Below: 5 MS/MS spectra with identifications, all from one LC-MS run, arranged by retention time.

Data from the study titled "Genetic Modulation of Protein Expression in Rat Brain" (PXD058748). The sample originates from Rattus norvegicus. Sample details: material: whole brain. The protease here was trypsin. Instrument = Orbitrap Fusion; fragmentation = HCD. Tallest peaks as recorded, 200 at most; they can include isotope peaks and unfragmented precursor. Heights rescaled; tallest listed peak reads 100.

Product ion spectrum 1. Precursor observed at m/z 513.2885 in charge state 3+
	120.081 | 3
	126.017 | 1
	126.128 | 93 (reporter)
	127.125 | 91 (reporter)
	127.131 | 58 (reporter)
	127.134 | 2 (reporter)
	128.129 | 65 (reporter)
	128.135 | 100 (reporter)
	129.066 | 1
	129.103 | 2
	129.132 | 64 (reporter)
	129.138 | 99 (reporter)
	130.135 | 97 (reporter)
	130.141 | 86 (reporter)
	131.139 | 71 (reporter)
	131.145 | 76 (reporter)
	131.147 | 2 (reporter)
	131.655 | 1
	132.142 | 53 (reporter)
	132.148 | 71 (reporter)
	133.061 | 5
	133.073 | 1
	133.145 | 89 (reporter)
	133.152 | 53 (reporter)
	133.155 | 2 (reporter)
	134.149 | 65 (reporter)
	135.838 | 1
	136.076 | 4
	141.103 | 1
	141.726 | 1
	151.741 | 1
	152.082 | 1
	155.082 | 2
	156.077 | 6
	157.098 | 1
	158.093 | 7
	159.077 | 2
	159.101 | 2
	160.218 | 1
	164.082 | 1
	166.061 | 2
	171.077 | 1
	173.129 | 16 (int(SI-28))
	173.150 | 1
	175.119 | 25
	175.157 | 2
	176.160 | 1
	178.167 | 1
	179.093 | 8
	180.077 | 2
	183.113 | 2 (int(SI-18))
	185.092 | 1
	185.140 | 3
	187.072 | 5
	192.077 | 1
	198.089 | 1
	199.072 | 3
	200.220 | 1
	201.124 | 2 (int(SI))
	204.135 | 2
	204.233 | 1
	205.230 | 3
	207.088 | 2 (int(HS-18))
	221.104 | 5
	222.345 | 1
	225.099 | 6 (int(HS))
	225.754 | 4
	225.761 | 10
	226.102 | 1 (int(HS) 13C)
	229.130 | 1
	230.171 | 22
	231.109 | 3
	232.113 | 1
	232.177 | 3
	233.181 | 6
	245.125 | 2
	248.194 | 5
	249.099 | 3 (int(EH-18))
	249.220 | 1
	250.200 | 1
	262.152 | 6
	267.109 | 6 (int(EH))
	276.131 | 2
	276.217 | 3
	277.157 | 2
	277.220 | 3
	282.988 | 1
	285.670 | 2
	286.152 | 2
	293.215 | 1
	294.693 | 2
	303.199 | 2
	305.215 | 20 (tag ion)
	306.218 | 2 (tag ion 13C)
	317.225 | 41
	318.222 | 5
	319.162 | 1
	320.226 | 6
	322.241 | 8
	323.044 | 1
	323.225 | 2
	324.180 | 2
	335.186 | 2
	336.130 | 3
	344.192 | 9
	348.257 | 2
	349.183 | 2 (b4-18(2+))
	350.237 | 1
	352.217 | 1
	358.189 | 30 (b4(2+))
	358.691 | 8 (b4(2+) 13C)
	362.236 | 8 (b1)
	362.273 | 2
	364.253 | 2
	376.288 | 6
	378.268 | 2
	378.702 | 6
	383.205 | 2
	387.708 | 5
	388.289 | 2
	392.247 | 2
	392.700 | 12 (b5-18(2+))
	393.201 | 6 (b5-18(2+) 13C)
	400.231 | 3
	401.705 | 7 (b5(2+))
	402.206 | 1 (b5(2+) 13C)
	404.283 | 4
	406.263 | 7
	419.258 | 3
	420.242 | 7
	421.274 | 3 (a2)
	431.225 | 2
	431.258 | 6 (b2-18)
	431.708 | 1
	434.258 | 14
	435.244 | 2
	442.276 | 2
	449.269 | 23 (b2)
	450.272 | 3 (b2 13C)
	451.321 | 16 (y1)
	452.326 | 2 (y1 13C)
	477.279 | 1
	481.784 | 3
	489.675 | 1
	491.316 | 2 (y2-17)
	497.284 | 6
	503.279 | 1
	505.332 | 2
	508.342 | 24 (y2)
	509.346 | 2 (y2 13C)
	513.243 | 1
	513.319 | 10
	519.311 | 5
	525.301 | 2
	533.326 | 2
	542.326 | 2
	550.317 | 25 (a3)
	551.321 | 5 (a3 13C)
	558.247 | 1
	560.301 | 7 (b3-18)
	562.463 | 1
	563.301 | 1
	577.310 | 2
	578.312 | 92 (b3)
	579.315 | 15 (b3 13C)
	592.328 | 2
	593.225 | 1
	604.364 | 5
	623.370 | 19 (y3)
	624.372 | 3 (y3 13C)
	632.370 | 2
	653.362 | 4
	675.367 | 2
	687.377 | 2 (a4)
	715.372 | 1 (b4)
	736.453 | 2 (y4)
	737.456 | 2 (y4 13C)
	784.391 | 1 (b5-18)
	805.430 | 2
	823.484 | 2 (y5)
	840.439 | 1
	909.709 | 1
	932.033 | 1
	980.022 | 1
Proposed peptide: (tmtpro)-GSEHSIDGK(tmtpro), probability 99%
Share of listed intensity explained: 79%
Backbone bonds with an ion: 8 of 8
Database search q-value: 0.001
Order taken from the database: none

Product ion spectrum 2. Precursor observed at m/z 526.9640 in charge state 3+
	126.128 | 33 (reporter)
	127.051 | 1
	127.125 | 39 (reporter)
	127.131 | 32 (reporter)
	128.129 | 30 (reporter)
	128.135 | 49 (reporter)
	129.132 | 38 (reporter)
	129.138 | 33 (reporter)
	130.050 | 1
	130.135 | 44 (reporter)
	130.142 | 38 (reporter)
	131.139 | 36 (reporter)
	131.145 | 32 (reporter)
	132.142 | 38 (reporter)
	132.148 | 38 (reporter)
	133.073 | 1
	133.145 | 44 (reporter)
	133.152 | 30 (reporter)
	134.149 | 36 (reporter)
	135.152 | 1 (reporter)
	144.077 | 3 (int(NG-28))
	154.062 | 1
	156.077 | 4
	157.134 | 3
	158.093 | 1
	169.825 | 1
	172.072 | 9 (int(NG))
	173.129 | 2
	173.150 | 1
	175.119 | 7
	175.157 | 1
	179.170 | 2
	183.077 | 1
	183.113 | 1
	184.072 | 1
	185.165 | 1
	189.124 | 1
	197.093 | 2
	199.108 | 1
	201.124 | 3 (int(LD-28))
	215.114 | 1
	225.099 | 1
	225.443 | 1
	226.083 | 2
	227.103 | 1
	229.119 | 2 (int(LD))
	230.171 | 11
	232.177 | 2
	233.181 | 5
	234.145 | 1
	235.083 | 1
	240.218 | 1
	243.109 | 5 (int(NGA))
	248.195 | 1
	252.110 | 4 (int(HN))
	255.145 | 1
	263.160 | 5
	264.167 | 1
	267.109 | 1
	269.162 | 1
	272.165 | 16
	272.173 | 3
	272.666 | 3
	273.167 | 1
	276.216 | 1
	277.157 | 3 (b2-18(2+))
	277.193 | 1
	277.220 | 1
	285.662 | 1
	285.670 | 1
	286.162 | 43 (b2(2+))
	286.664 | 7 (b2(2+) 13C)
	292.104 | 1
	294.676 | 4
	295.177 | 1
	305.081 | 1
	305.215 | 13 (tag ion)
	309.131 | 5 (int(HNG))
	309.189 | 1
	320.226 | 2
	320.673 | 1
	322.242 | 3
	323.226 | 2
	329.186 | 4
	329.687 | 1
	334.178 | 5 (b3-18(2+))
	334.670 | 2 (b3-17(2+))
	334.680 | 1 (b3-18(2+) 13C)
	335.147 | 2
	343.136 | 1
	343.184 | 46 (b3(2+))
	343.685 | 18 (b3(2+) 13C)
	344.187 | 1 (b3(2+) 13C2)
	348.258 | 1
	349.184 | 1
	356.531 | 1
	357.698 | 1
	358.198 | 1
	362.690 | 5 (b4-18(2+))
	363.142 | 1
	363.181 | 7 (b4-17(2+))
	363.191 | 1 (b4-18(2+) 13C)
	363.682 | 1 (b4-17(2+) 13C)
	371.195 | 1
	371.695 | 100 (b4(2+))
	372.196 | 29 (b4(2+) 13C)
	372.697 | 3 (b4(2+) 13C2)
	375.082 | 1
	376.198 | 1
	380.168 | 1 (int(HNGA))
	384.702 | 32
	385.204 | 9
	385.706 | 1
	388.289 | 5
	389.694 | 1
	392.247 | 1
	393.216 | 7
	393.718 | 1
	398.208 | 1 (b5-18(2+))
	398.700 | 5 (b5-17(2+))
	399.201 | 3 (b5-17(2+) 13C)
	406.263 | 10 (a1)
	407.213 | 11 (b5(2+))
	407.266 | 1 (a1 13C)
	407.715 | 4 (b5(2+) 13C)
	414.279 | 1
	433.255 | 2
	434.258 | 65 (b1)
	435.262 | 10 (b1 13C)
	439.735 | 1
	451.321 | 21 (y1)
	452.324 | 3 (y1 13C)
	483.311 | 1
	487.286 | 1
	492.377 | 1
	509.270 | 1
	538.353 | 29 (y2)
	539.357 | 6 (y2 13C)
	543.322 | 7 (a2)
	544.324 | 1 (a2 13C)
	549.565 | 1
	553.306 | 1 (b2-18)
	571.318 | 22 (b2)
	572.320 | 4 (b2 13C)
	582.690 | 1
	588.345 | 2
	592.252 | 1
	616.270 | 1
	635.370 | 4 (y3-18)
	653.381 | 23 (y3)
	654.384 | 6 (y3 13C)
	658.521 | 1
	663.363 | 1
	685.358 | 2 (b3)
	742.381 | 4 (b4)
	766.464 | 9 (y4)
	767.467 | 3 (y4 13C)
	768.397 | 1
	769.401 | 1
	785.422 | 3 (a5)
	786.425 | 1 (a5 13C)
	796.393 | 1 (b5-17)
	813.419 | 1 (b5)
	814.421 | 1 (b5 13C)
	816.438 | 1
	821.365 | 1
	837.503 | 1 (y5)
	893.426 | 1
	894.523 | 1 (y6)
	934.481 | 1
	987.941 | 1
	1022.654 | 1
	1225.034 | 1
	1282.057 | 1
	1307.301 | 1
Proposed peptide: (tmtpro)-EHNGALDSK(tmtpro), probability 99%
Share of listed intensity explained: 85%
Backbone bonds with an ion: 8 of 8
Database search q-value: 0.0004
Order taken from the database: none

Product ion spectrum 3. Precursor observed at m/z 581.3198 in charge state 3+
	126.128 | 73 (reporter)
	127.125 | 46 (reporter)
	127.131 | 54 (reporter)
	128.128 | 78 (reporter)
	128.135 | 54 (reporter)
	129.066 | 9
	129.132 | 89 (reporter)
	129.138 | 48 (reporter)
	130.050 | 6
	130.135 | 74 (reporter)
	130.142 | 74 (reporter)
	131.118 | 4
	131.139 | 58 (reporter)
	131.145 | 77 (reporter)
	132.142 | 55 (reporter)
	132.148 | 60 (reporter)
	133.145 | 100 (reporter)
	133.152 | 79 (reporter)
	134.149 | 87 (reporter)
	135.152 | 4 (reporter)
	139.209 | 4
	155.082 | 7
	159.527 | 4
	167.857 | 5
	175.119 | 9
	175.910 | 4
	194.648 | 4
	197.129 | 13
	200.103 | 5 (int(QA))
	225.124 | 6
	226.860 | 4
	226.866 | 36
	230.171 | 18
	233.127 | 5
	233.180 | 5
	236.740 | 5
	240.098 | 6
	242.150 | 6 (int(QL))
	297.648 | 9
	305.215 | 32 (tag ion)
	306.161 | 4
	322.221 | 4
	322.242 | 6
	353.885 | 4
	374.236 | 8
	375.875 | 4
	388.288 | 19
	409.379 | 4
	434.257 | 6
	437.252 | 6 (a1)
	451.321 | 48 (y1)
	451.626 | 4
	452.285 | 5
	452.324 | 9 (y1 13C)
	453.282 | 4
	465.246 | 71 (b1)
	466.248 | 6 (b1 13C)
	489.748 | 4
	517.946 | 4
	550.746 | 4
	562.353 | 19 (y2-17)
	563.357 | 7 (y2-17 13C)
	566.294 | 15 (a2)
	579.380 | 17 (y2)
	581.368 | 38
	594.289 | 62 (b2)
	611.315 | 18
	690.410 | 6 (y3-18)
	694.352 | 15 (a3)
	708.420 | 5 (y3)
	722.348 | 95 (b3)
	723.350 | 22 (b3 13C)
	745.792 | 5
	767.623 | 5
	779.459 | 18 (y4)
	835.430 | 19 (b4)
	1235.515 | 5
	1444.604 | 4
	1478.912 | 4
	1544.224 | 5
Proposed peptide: (tmtpro)-C(cam)EQLQAEQK(tmtpro), probability 99%
Share of listed intensity explained: 83%
Backbone bonds with an ion: 8 of 8
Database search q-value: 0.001
Order taken from the database: none

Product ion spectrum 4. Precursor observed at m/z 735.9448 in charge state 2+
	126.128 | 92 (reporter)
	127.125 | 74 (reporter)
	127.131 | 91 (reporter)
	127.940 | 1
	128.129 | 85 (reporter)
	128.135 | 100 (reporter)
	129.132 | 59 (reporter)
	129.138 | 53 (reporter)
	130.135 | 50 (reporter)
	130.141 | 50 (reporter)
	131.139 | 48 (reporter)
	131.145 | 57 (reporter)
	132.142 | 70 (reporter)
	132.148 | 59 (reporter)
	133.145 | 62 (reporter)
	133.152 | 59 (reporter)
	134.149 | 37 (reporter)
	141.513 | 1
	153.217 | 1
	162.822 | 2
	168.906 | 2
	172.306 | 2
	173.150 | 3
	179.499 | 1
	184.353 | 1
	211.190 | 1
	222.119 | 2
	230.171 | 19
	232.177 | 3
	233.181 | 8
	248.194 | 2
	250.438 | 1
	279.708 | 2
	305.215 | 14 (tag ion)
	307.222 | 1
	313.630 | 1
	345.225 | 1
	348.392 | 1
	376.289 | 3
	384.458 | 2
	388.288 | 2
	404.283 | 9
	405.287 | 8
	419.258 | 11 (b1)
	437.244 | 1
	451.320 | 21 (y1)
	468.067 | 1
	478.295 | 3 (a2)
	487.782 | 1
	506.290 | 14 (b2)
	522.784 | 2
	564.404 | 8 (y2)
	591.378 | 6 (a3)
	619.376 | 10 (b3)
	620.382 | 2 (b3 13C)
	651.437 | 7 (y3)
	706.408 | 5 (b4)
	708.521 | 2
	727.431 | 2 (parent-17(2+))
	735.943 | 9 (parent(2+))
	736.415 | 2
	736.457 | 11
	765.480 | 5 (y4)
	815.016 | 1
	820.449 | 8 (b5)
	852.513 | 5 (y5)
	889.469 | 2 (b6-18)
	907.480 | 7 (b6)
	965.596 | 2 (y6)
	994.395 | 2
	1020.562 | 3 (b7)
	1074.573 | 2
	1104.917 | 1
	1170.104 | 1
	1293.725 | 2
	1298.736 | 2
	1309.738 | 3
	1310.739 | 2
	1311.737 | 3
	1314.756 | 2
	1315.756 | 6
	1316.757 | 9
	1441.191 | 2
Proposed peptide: (tmtpro)-NSLSNSLK(tmtpro), probability 99%
Share of listed intensity explained: 90%
Backbone bonds with an ion: 7 of 7
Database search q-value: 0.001
Order taken from the database: none

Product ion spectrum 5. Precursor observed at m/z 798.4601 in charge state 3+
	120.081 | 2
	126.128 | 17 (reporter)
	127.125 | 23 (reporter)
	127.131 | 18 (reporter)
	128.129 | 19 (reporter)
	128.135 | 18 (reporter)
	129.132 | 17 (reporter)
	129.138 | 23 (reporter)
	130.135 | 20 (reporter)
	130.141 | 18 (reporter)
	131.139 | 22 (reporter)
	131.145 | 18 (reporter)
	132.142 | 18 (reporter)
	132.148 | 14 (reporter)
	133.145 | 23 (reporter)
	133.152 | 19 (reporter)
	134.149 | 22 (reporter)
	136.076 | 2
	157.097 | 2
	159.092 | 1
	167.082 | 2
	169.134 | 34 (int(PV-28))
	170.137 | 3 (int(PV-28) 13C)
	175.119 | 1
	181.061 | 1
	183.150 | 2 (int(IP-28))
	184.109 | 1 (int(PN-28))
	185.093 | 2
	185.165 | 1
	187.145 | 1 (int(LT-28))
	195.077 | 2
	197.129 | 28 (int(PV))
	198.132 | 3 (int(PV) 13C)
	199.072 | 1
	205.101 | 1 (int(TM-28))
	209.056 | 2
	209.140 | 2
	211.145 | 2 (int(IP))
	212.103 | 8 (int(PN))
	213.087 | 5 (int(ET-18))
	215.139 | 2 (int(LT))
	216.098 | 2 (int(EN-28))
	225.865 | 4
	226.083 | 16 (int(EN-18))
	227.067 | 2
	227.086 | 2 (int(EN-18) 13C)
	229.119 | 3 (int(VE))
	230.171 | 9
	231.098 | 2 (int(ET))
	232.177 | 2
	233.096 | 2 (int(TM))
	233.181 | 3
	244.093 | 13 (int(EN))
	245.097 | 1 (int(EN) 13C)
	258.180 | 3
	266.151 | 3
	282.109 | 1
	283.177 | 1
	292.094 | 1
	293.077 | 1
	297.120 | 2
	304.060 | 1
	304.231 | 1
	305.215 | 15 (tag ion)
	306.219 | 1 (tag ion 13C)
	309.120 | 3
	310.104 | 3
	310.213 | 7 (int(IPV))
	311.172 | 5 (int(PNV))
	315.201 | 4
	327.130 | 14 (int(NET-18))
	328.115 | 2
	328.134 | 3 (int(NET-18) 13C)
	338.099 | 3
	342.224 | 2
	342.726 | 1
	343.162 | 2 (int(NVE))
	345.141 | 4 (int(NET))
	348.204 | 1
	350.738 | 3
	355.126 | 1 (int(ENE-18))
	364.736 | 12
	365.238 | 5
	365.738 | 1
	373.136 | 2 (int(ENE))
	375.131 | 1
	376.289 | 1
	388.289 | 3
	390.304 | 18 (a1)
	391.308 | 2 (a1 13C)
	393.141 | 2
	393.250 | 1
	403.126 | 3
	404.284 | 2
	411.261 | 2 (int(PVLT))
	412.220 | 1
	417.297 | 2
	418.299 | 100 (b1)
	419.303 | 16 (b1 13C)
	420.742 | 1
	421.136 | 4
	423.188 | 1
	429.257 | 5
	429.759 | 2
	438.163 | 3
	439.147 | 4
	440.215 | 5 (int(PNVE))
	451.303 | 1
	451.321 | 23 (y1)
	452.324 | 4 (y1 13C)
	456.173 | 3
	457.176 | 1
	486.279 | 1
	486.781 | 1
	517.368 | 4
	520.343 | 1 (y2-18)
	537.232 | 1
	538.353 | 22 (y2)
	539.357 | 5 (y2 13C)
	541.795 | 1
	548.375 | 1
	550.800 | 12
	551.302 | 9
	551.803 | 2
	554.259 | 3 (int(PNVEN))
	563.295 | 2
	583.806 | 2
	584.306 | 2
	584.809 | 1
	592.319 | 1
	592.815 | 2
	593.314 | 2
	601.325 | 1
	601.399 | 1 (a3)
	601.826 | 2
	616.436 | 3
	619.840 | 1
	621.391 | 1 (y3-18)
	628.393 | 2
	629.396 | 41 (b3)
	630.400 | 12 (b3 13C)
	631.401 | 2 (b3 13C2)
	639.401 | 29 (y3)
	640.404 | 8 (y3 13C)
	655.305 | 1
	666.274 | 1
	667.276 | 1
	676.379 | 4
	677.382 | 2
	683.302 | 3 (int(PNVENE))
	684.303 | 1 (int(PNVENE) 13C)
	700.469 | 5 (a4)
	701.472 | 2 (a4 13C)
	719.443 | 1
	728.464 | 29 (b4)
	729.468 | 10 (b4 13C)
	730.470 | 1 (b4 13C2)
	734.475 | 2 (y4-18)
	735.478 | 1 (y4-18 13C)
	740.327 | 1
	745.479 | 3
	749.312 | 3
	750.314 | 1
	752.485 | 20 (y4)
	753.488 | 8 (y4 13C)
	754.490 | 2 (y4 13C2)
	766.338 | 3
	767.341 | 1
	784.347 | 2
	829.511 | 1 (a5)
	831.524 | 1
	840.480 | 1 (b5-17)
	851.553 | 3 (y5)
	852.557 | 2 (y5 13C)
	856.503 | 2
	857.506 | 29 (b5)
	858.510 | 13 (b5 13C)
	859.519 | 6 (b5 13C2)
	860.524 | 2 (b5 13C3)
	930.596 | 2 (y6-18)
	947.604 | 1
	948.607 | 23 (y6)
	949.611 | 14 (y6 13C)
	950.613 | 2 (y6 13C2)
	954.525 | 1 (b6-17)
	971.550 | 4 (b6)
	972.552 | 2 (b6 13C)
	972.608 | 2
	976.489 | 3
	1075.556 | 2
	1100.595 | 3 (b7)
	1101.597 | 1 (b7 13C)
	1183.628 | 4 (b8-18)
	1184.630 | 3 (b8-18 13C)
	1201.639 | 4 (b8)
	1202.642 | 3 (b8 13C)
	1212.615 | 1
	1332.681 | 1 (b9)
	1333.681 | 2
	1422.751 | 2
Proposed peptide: (tmtpro)-IPNVENETMIPVLTSK(tmtpro), probability 99%
Share of listed intensity explained: 82%
Backbone bonds with an ion: 14 of 15
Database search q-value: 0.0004
Order taken from the database: P2-N3